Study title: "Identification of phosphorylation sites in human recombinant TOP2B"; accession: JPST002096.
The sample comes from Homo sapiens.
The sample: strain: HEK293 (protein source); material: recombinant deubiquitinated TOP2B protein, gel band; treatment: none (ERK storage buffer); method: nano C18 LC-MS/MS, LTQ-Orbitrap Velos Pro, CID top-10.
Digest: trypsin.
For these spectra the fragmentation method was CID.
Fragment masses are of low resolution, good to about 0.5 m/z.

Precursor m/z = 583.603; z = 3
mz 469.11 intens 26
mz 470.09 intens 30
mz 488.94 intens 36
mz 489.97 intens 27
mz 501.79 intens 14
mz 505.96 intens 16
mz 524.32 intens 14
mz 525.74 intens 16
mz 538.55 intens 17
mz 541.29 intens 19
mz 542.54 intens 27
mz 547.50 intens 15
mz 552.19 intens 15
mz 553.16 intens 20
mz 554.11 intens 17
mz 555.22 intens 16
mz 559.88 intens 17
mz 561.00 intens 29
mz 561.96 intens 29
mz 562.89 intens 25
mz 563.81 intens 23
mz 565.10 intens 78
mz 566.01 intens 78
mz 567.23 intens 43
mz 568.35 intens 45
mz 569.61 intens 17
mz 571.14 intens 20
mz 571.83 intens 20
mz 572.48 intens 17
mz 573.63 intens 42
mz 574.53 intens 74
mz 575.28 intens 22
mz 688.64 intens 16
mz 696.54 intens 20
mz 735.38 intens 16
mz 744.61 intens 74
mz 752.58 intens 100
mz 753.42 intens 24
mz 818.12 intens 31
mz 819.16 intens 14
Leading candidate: IMIM(ox)TDQDQDGSHIK isolated at M+1
Confidence: 0.30
Competing matches: another sequence or form (prob. 0.70)
Observed mass: 1747.787 Da (M+1 peak)
Fragment matches: y(13)++ 752.58; b(13)++ 744.61; y(14)++ 818.12; y(10)++ 571.83; y(5) 541.29